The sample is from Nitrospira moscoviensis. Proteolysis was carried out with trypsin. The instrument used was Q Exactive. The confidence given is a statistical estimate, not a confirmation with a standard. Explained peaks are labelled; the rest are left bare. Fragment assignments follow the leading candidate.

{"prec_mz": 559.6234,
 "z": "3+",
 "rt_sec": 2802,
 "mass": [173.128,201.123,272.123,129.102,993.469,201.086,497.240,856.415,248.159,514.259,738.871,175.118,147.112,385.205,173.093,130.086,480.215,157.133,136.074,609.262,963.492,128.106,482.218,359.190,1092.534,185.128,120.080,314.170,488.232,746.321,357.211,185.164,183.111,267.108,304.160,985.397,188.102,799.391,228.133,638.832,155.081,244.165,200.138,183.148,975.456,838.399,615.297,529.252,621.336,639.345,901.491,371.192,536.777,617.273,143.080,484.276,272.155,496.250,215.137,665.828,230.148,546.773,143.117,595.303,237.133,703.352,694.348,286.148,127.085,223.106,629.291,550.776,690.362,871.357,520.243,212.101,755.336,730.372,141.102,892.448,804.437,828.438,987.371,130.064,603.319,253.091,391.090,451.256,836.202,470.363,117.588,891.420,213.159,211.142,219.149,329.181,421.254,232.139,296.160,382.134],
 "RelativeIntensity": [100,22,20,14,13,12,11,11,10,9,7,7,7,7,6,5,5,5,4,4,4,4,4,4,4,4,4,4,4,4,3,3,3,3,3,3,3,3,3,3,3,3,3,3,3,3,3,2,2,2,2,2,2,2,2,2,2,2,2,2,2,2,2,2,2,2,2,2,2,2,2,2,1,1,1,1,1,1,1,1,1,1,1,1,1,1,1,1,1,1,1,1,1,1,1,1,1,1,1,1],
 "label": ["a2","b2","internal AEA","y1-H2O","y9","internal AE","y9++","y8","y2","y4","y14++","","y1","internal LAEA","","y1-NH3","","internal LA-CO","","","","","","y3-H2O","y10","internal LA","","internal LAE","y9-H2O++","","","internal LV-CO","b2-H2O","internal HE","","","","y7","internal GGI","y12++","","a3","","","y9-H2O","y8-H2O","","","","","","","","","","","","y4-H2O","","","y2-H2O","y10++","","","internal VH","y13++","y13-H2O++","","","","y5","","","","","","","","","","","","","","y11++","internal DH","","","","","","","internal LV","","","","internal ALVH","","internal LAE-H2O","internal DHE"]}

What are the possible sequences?
SLAEALVHGGIDHETK
Reliability: 99%

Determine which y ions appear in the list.
y1, y2, y4, y5, y7, y8, y9, y10, y11, y12, y13 and y14.

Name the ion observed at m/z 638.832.
m/z 638.832 = y12++; the last 12 residues (ALVHGGIDHETK), charge 2+.

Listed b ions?
b2.

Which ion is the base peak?
m/z 173.128, ion a2, the first 2 residues (SL), charge 1+, minus CO.